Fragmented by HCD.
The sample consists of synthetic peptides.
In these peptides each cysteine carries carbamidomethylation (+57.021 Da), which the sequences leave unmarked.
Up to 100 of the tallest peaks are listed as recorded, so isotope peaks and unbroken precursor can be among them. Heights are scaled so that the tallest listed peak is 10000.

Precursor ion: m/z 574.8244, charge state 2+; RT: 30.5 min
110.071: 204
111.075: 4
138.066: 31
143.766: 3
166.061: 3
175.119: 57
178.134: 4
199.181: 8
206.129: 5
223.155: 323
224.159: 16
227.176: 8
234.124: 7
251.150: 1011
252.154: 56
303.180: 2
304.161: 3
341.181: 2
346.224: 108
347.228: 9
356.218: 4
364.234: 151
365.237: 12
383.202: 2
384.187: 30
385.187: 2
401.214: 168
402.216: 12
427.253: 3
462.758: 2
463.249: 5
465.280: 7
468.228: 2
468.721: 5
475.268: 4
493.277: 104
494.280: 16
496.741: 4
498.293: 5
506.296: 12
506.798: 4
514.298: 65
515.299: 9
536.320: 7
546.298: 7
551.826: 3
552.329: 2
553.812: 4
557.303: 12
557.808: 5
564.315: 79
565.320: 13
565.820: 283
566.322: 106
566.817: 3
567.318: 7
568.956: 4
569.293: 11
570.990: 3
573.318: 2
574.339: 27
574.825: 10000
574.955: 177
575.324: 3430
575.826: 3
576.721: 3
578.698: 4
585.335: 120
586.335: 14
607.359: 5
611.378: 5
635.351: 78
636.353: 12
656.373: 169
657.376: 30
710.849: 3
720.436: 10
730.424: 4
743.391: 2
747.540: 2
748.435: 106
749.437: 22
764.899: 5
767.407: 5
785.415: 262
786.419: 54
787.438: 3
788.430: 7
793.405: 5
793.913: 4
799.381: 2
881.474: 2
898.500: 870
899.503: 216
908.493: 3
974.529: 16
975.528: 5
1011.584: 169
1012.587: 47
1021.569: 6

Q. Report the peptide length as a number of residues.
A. 10 residues long.

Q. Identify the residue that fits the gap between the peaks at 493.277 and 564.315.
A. It works out to 71.038, which fits alanine (A) (residue mass 71.037).

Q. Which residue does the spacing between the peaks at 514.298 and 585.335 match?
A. Gap: 71.037 | Match: alanine (A) | Residue mass: 71.037

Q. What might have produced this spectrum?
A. HLLEAAIPER - firm, 99%

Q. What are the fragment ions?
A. 110.071 (imm(H)), 111.075 (imm(H) iso1), 175.119 (y1), 199.181 (int(LL-CO)), 223.155 (a2), 224.159 (a2 iso1), 227.176 (int(LL)), 251.150 (b2), 252.154 (b2 iso1), 304.161 (y2), 346.224 (b3-H2O), 347.228 (b3-H2O iso1), 356.218 (int(LLE)), 364.234 (b3), 365.237 (b3 iso1), 383.202 (y3-H2O), 384.187 (y3-NH3), 385.187 (y3-NH3 iso1), 401.214 (y3), 402.216 (y3 iso1), 427.253 (int(LLEA)), 465.280 (a4), 475.268 (b4-H2O), 493.277 (b4), 494.280 (b4 iso1), 506.296 (y9(2+)), 506.798 (y9(2+) iso1), 514.298 (y4), 515.299 (y4 iso1), 536.320 (a5), 546.298 (b5-H2O), 564.315 (b5), 565.320 (b5 iso1), 565.820 (p-H2O(2+)), 566.322 (p-H2O(2+) iso1), 574.825 (p(2+)), 575.324 (p(2+) iso1), 575.826 (p(2+) iso2), 585.335 (y5), 586.335 (y5 iso1), 607.359 (a6), 635.351 (b6), 636.353 (b6 iso1), 656.373 (y6), 657.376 (y6 iso1), 720.436 (a7), 730.424 (b7-H2O), 748.435 (b7), 749.437 (b7 iso1), 767.407 (y7-H2O), 785.415 (y7), 786.419 (y7 iso1), 881.474 (y8-NH3), 898.500 (y8), 899.503 (y8 iso1), 974.529 (b9), 975.528 (b9 iso1), 1011.584 (y9), 1012.587 (y9 iso1)

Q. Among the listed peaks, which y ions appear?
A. y1, y2, y3, y4, y5, y6, y7, y8 and y9.